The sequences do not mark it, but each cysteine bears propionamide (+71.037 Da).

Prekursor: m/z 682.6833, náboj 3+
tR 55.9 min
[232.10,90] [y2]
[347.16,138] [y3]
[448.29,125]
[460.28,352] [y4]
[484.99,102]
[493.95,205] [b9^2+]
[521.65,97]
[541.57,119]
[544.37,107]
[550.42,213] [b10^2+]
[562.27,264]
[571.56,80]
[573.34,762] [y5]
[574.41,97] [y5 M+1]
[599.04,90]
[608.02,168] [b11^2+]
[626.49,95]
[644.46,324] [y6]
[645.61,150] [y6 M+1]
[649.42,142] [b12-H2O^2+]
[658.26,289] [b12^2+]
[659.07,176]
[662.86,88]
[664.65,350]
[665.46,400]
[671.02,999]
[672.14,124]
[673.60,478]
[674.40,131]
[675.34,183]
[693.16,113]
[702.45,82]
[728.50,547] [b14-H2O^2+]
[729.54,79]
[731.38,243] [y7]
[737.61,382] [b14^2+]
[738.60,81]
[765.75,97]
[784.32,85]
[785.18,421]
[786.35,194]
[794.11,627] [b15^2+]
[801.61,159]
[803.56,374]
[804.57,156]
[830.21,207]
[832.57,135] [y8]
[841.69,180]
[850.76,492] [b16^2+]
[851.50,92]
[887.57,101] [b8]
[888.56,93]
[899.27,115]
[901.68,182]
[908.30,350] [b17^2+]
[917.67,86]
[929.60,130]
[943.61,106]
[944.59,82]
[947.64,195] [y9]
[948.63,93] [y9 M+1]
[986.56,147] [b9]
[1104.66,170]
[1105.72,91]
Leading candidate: QDEKADTVVLDTSAIIDGR
Estimated probability: 0.99
Mods: none | Chemical formula: C85H144N24O34 | Precursor mass error: +0.2 ppm | Backbone bonds with an ion: 10 of 18 | Residues whose order the peaks leave open: Q1-V8, G18-R19

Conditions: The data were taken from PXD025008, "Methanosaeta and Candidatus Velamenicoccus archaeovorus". The sample: run type: fraction series; organism: Methanosaeta and Candidatus Velamenicoccus archaeovorus (enrichment culture); material: cells; medium: methanogenic medium with limonene as carbon source; extract: 10 000 S pellet (10kS cells); fraction: gel slice 02. Digestion protease: trypsin. How were the spectra acquired? On LTQ Orbitrap Velos, using CID. Fragment tolerance: 0.5 m/z.